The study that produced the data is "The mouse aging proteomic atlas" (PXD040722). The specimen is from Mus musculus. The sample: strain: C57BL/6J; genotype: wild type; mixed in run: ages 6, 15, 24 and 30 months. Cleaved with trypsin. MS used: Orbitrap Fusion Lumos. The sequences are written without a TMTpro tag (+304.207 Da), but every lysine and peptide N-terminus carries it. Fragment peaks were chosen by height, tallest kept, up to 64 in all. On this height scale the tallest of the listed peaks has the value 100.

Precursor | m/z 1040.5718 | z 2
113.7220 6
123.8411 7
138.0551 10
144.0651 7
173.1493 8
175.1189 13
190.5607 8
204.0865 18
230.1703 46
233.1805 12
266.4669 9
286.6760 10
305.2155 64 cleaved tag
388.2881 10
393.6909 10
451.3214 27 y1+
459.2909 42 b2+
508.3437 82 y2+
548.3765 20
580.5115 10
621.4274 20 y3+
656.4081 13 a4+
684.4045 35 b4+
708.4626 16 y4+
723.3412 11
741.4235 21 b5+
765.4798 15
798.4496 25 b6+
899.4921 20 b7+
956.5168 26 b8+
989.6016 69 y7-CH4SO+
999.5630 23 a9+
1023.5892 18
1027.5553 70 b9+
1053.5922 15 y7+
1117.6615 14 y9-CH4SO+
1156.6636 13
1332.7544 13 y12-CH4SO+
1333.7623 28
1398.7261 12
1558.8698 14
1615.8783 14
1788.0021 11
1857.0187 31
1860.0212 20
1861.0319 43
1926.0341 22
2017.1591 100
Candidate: PGPQGGTGAPTM(+15.99)SLGK
Certainty: high, 99%
Modifications: oxidation on M12 | Formula: C77[13C]14H152N20[15N]4O28S | Precursor error: +0.5 ppm | Explained intensity: 52% | Cleavages seen: 11 of 15 | Protein: Cdc42 effector protein 1 (Cdc42ep1, Q91W92) | Residues whose order the peaks leave open: P1-G2, P3-Q4, P10-M12